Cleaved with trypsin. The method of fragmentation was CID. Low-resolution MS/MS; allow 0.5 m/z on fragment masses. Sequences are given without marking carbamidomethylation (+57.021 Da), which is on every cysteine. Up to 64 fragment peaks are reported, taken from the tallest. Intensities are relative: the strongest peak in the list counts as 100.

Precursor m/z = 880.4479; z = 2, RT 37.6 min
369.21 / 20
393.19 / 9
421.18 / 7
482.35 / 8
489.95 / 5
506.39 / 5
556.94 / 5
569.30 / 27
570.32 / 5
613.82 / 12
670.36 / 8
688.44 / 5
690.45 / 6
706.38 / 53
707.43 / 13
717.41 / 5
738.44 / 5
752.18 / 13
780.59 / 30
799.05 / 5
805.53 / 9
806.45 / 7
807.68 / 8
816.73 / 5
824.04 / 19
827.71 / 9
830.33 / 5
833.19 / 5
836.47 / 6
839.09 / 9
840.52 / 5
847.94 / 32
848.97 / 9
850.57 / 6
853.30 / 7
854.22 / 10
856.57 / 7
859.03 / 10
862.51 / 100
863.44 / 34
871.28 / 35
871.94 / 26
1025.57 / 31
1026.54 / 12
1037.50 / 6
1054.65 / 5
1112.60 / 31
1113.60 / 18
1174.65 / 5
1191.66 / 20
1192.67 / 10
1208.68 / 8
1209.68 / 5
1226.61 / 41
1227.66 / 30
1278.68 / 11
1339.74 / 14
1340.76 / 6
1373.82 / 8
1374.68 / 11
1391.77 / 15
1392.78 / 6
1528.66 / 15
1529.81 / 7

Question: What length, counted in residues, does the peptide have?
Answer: Number of residues: 16.

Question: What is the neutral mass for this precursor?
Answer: The m/z less the proton mass (1.00728), all multiplied by 2, is 1758.881 Da.

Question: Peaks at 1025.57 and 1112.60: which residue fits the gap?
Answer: The observed gap, 87.03, agrees with the residue mass of serine (S), 87.03.

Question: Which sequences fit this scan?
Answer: LSGYINSYGVHSIHGR (99%)

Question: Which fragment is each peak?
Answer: 862.51: y_8 | 706.38: y_6 | 1226.61: y_11 | 871.28: precursor-H2O++ | 863.44: y_8 isotope | 1025.57: y_9 | 1112.60: y_10 | 1227.66: y_11 isotope | 780.59: y_14++ | 569.30: y_5 | 369.21: y_3 | 1191.66: b_11 | 824.04: y_15++ | 1113.60: y_10 isotope | 1528.66: b_14 | 1391.77: b_13 | 1339.74: y_12 | 752.18: y_13++ | 613.82: y_11++ | 1026.54: y_9 isotope | 1278.68: b_12 | 1374.68: b_13-NH3 | 1192.67: b_11 isotope | 805.53: y_7 | 393.19: a_4 | 1208.68: y_11-H2O | 670.36: y_12++ | 482.35: y_4 | 1373.82: b_13-H2O | 1529.81: b_14 isotope | 421.18: b_4 | 1037.50: b_10-NH3 | 1392.78: b_13 isotope | 1340.76: y_12 isotope | 1054.65: b_10 | 717.41: b_7-H2O | 570.32: y_5 isotope | 506.39: a_5 | 556.94: y_10++ | 688.44: y_6-H2O | 1174.65: b_11-NH3